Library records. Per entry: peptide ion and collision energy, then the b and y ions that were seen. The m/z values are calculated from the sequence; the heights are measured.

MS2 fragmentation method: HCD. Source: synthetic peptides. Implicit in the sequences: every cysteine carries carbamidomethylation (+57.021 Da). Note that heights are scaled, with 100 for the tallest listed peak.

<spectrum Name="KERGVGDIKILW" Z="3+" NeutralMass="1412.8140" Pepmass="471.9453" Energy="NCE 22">
<mz>205.10 318.18 472.28 492.29 548.83 605.37 643.37</mz>
<y>3 1 100 1 3 7 2</y>
<label>"y1" "y2" "y8(2+)" "b9(2+)" "b10(2+)" "b11(2+)" "y11(2+)"</label>
</spectrum>

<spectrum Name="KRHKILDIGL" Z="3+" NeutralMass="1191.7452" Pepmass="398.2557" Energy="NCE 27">
<mz>132.10 189.12 275.68 285.20 332.22 388.77 422.26 446.28 502.82 531.33 550.36 663.44 776.53 891.55</mz>
<y>69 49 2 4 9 18 5 71 52 100 4 5 4 6</y>
<label>"y1" "y2" "b4(2+)" "b2" "b5(2+)" "b6(2+)" "b3" "b7(2+)" "b8(2+)" "b9(2+)" "b4" "b5" "b6" "b7"</label>
</spectrum>

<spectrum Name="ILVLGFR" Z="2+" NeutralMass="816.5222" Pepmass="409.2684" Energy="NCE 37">
<mz>175.12 227.18 322.19 326.24 379.21 492.29 591.36 704.45</mz>
<y>40 48 5 3 33 65 100 32</y>
<label>"y1" "b2" "y2" "b3" "y3" "y4" "y5" "y6"</label>
</spectrum>